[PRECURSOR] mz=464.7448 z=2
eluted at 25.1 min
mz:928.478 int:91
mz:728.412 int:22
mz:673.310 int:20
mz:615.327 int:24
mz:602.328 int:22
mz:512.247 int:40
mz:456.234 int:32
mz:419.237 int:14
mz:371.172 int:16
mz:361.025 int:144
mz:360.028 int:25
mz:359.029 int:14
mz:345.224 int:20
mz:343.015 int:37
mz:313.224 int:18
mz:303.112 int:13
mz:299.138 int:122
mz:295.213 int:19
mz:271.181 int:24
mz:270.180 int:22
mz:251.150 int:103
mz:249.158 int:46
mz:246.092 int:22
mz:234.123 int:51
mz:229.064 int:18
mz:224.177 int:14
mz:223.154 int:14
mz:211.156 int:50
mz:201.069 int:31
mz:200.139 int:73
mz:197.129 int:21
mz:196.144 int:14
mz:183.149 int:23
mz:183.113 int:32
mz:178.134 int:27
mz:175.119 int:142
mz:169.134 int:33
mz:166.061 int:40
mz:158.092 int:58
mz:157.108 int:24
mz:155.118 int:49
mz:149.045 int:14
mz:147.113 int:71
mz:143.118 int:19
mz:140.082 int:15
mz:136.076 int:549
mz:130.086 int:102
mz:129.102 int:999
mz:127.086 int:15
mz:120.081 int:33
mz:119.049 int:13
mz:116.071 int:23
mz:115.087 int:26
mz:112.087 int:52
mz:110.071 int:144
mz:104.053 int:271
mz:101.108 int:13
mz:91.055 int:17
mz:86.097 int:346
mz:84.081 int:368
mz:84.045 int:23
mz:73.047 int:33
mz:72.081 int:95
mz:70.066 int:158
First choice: RVYFMGR (75%)
Measured neutral mass: 927.475 Da
Peak labels: {"72.081": "imm V", "104.053": "imm M", "112.087": "imm R-NH3", "120.081": "imm F", "136.076": "imm Y", "157.108": "y1-H2O", "158.092": "y1-NH3", "175.119": "y1", "419.237": "b3", "456.234": "p-NH3 2+", "673.310": "y5", "928.478": "p"}

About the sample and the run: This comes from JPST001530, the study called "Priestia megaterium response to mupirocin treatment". Derived from Priestia megaterium NBRC 15308 = ATCC 14581. Recorded for this sample: strain: NBRC 15308 (ATCC 14581). Cleaved with trypsin. Instrument used: Q Exactive.